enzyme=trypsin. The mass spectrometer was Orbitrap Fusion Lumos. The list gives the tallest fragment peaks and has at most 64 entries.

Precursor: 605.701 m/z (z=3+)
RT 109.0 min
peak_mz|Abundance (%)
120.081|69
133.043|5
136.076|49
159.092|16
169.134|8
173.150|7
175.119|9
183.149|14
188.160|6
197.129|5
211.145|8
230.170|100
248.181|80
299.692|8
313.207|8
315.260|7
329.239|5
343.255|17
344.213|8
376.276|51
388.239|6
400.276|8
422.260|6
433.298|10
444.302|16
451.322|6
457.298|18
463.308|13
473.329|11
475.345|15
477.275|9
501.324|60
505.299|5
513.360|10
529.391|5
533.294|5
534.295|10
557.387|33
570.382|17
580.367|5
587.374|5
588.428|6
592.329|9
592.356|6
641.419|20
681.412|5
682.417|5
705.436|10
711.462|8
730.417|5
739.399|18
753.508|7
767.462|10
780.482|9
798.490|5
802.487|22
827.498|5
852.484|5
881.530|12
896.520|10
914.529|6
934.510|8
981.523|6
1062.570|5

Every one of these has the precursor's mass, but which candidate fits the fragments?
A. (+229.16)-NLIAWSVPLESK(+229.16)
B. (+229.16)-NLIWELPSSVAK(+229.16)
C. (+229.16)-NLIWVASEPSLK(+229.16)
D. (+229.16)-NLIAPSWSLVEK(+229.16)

A. Per candidate, the matched b and y ions number 11 for A, 4 for B, 5 for C and 5 for D.

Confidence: confident
Fragment assignments: 230.170: whole tag | 376.276: y(1) | 802.487: y(5) | 641.419: b(4) | 457.298: b(2) | 570.382: b(3) | 159.092: immonium W | 463.308: y(2) | 896.520: b(6)-H2O | 705.436: y(4) | 344.213: b(1) | 592.356: y(3) | 914.529: b(6) | 827.498: b(5)